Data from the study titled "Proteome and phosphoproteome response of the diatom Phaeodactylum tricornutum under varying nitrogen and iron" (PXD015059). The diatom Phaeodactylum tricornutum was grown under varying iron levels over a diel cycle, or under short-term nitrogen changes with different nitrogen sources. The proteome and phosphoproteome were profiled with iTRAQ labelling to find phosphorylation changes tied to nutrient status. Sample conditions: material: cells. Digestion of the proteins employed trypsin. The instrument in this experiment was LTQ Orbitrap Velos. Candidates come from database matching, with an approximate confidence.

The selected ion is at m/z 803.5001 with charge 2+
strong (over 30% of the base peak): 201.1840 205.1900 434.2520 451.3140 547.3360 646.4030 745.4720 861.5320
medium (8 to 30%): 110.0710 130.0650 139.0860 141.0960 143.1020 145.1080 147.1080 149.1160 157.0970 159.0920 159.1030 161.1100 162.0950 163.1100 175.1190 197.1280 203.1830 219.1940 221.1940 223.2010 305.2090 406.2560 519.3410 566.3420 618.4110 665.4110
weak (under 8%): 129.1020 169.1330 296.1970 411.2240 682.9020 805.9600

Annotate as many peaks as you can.
y1 +K(+304.21) at 451.31 | y2 +D at 566.34 | y3 +V at 665.41 | y5 +PV at 861.53 | b1 +(+304.21)-E at 434.25 | b2 +I at 547.34 | b3 +V at 646.40 | b4 +V at 745.47 | a1 at 406.26 | a2 at 519.34 | a3 at 618.41 | internal VP-CO at 169.13 | internal VP at 197.13 | internal VVP at 296.20 | internal PVVD at 411.22 | intact tag at 305.21

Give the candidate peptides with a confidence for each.
(+304.21)-EIVVPVVDK(+304.21)
Assignment confidence: near certain, 99%
Other possibilities: none found